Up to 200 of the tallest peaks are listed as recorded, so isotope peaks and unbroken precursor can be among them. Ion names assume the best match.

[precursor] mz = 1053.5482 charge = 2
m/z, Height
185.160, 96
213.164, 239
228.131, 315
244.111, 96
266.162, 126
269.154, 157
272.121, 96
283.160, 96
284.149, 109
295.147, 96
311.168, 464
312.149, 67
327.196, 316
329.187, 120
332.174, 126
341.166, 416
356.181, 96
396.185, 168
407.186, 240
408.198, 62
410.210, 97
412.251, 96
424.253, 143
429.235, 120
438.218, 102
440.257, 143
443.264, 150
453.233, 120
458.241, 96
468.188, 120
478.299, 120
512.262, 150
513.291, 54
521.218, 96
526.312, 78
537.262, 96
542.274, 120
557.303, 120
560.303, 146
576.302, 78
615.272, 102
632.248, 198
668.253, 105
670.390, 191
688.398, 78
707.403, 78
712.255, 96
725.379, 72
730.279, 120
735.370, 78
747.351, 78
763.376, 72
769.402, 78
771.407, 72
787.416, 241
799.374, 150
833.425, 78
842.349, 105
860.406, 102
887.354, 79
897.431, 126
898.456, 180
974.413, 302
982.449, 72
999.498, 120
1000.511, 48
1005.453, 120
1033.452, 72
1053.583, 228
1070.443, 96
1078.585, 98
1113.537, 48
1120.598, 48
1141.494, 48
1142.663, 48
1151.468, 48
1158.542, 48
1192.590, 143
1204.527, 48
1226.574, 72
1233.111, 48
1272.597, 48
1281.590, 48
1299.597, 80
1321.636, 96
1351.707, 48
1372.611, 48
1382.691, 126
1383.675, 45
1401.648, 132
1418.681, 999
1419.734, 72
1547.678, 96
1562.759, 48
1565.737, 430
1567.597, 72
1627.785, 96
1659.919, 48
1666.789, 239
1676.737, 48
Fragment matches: 327.196 (b3), 560.303 (y5), 670.390 (b6-H2O), 688.398 (b6), 769.402 (y7-H2O), 787.416 (y7), 898.456 (y8-NH3), 1192.590 (y10), 1321.636 (y11), 1401.648 (y12-NH3), 1418.681 (y12), 1565.737 (y13), 1666.789 (y14)
Top hit: VLNLTFPENYQNLDLANK, 0.90
Modified residues: none | Chemical formula: C95H148N24O30 | Monoisotopic mass: 2105.0793 Da | Intensity explained: 26% | Order not shown by the fragments: V1-N3, N9-Q11, N12-L13, D14-K18

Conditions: Native proteomes of marine sediment microbial communities from sites along a latitudinal temperature gradient were analysed by shotgun proteomics. The study asks whether enzyme thermal adaptation to habitat temperature (mean annual temperature and variability) explains microbiome thermal plasticity. Sample details: organism: marine sediment microbial community; material: marine sediment proteome. Proteins were cut into peptides with trypsin. What were the spectra measured on? TripleTOF 5600.